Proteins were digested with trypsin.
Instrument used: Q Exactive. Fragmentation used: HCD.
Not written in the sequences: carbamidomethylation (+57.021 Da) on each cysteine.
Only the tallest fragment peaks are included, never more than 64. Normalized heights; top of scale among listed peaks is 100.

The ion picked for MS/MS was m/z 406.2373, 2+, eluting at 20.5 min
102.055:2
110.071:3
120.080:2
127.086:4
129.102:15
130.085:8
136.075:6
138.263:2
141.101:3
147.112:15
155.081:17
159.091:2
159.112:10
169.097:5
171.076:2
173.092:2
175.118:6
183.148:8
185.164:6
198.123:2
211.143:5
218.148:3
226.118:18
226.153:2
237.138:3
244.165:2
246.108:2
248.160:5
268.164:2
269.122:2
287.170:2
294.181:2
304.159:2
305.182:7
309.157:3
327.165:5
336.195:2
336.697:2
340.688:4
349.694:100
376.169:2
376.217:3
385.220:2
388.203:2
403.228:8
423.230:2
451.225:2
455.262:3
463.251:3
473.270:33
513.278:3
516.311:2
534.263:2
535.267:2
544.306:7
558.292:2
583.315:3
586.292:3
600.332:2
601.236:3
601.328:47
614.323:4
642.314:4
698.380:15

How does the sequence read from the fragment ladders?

Charge 2+ and m/z 406.2373 put the neutral mass of the precursor at 810.460 Da.

The y ions, taken from the C-terminus, build up from water plus a proton (19.018):
y1 147.112: +128.094 = K
y2 248.160: +101.048 = T
y3 305.182: +57.022 = G
y4 376.217: +71.035 = A
y5 473.270: +97.053 = P
y6 544.306: +71.036 = A
y7 601.328: +57.022 = G
y8 698.380: +97.052 = P
Whole peptide (MH+) minus the last y ion: 113.09 = L/I

b series, read from the N-terminus, starting from a proton (1.007):
b2 211.143: +210.136 = tentatively L/I + P, order unknown
b3 268.164: +57.021 = G

matched_peptide = LPGAPAGTK; calculated_mass = 810.460 Da. The ladders do not distinguish L from I.

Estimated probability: 99%
Peak identities: 147.112 y1; 248.160 y2; 305.182 y3; 376.217 y4; 473.270 y5; 237.138 y5++; 544.306 y6; 601.328 y7; 698.380 y8; 349.694 y8++; 211.143 b2; 268.164 b3; 129.102 y1-H2O; 130.085 y1-NH3; 287.170 y3-H2O; 455.262 y5-H2O; 583.315 y7-H2O; 340.688 y8-H2O++; 183.148 a2; 127.086 PG-CO internal; 141.101 AP-CO internal; 155.081 PG internal; 169.097 AP internal; 226.118 PGA internal; 327.165 PAGT internal; 451.225 PGAPAG internal